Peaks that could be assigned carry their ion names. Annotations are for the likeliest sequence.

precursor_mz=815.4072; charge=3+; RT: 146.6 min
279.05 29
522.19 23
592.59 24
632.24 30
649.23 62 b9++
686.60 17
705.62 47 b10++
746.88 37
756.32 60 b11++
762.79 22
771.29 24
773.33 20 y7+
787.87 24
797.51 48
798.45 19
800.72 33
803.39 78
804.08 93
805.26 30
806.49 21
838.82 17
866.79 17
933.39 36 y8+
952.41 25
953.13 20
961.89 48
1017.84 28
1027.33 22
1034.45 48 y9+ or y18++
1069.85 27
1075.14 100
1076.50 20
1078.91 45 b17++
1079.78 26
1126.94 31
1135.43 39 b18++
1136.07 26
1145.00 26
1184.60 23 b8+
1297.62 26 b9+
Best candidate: (tmt)-M(ox)VPYGDEFLLTC(cam)AEDGLIR [very likely, 90%]
PTMs: a TMT 6/10/11-plex tag on the N-terminus, oxidation on M1 and carbamidomethylation on C12
Chemical formula: C105[13C]4H171N24[15N]O34S2
Calculated monoisotopic mass: 2443.1966 Da
Precursor error: +1.3 ppm
Share of listed intensity explained: 29%
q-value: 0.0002
Taxon: Paratrimastix pyriformis
Precursor neutral mass: 2443.200 Da

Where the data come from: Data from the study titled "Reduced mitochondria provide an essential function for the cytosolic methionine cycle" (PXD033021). Sample source (organism): Paratrimastix pyriformis. Proteins were digested with trypsin. Run on Orbitrap Fusion, fragmented with CID. Fragment masses are of low resolution, good to about 0.5 m/z.